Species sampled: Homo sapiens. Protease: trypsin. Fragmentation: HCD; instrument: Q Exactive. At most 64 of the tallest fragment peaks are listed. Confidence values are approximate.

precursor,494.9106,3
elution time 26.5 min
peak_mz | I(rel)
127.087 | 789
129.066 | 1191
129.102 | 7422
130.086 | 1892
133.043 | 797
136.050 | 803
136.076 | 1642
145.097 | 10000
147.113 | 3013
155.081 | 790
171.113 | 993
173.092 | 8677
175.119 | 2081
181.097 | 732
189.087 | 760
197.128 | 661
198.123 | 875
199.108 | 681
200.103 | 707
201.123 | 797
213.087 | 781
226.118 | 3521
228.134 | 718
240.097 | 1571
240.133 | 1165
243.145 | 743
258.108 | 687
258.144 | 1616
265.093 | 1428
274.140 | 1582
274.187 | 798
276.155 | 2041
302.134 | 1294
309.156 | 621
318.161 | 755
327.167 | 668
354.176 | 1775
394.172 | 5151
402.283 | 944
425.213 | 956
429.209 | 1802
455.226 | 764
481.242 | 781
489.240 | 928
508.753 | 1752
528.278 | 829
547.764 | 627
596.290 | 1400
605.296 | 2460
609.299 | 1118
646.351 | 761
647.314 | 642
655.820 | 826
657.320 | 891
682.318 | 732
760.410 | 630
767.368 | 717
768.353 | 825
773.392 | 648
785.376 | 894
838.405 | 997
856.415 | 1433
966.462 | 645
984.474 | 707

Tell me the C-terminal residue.
That is lysine (K).

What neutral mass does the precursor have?
That works out to 1481.710 Da: (m/z − 1.00728) × 3.

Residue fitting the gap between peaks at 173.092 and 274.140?
The two peaks differ by 101.048; this matches threonine (T), residue mass 101.048.

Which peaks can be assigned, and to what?
129.102 is y1-H2O | 130.086 is y1-NH3 | 145.097 is a2 | 147.113 is y1 | 155.081 is b2-H2O | 171.113 is internal TP-CO | 173.092 is b2 | 181.097 is internal TP-H2O | 198.123 is internal PQ-CO | 199.108 is internal TP | 200.103 is internal QA | 226.118 is internal PQ | 240.097 is internal QE-H2O | 258.108 is internal QE | 258.144 is y2-H2O | 274.140 is b3 | 276.155 is y2 | 309.156 is internal TPQ-H2O | 327.167 is internal TPQ | 354.176 is internal PQQ | 425.213 is internal PQQA | 429.209 is y3 | 455.226 is internal TPQQ | 481.242 is b5-H2O | 489.240 is precursor-NH3 3+ | 528.278 is y4 | 547.764 is y9-H2O 2+ | 596.290 is y10-H2O 2+ | 605.296 is y10 2+ | 609.299 is b6-H2O | 655.820 is y11 2+ | 657.320 is y5 | 682.318 is internal PQQAQE | 767.368 is y6-H2O | 768.353 is y6-NH3 | 785.376 is y6 | 838.405 is y7-H2O | 856.415 is y7 | 966.462 is y8-H2O | 984.474 is y8

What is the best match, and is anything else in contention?
TATPQQAQEVH[Oxidation]EK
P(correct): 0.90

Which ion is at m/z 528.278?
It is y4 at m/z 528.278: the last 4 residues (VHEK), charge 1+.